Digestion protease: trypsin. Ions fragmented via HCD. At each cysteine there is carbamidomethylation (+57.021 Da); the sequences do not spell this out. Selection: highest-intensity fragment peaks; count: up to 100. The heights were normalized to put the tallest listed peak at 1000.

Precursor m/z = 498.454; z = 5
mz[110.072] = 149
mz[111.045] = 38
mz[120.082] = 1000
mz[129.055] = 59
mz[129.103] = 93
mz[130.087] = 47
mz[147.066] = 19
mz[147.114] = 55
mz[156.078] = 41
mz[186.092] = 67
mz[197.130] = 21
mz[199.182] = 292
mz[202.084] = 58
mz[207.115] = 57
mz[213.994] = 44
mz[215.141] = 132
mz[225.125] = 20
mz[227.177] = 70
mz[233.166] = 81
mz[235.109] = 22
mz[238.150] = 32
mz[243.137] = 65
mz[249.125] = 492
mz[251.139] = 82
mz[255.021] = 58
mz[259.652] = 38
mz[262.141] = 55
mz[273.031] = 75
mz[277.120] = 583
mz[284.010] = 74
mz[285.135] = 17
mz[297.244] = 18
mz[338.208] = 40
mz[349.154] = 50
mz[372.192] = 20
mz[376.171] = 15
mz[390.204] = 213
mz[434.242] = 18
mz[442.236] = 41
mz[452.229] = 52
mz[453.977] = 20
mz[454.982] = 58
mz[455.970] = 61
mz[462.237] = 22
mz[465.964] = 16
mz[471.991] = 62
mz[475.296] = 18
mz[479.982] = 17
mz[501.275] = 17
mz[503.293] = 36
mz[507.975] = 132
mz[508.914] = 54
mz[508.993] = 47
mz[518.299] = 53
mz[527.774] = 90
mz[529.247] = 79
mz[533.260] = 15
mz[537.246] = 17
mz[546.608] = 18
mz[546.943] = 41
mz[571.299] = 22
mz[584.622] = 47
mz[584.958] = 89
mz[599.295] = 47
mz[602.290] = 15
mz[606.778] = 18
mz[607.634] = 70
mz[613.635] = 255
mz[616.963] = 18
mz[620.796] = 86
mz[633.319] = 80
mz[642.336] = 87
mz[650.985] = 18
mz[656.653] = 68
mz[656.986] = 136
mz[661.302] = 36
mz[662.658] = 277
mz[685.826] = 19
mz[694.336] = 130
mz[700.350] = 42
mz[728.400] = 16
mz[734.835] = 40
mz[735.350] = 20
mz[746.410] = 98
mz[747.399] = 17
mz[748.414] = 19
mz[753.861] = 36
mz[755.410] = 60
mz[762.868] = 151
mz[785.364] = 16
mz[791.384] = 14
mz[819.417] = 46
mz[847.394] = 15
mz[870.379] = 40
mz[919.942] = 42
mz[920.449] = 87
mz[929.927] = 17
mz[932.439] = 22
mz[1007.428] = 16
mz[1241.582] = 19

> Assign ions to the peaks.
120.082 immonium F | 277.120 b2 | 249.125 a2 | 199.182 internal LI-28 | 662.658 y17(3+) | 613.635 y16(3+) | 390.204 b3 | 762.868 y13(2+) | 110.072 immonium H | 215.141 internal EL-28 | 694.336 y12(2+) | 746.410 y6 | 129.103 y1-18 | 527.774 y9(2+) | 584.958 y15(3+) isotope | 920.449 y16(2+) isotope | 620.796 y11(2+) | 251.139 y4-17(2+) | 633.319 y5 | 227.177 internal LI | 243.137 internal EL | 202.084 internal SN | 207.115 internal FS-28 | 262.141 y2 | 147.114 y1 | 508.914 y13(3+) | 518.299 y4 | 452.229 internal SNLH | 349.154 internal FSN | 584.622 y15(3+) | 130.087 y1-17 | 819.417 y14(2+) | 919.942 y16(2+) | 700.350 b18(3+) | 442.236 y7(2+) | 259.652 y4(2+) | 753.861 y13-18(2+) | 503.293 b4 | 462.237 y8-17(2+) | 235.109 internal FS | 225.125 internal EL-18 | 372.192 b3-18 | 685.826 y12-17(2+) | 475.296 a4 | 546.608 y14(3+) | 285.135 internal HF | 501.275 y4-17 | 728.400 y6-18

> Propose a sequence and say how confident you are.
FELIFSNLHFADNGHLDQKDK (very strong, 99%)

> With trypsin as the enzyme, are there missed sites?
After K19; 1 in total.